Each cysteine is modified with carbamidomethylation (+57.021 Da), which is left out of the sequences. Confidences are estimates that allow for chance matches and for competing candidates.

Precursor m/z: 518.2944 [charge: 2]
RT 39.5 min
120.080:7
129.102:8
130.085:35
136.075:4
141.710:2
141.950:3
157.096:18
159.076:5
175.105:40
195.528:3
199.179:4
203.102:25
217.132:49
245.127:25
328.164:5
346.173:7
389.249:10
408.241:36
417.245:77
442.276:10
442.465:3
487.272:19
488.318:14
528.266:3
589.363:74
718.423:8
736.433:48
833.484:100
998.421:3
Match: TTPFTVTIR (prob. 0.99)
Modifications: none; Precursor error: -1.7 ppm; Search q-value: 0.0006; From protein: Glycine--tRNA ligase (gars-1, Q10039); Protein positions: 689-697; Order taken from the database: T7-R9
Marked peaks:
* 833.484 = y7
* 417.245 = y7(2+)
* 589.363 = y5
* 217.132 = int(PF-CO)
* 736.433 = y6
* 175.105 = a2
* 408.241 = y7-H2O(2+)
* 245.127 = int(PF)
* 203.102 = b2
* 488.318 = y4
* 389.249 = y3
* 718.423 = y6-H2O
* 346.173 = int(TPF)
* 120.080 = immonium F
* 328.164 = int(TPF-H2O)

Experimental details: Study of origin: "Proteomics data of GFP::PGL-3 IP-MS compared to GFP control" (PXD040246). The sample analysed here came from Caenorhabditis elegans. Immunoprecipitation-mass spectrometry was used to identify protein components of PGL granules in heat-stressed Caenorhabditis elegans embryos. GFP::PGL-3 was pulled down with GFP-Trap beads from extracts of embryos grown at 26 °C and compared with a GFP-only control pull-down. Recorded for this sample: material: embryos; treatment: heat stress (26 °C); extract: GFP-Trap immunoprecipitation. enzyme=trypsin. Instrument = Orbitrap Exploris 480; fragmentation = HCD.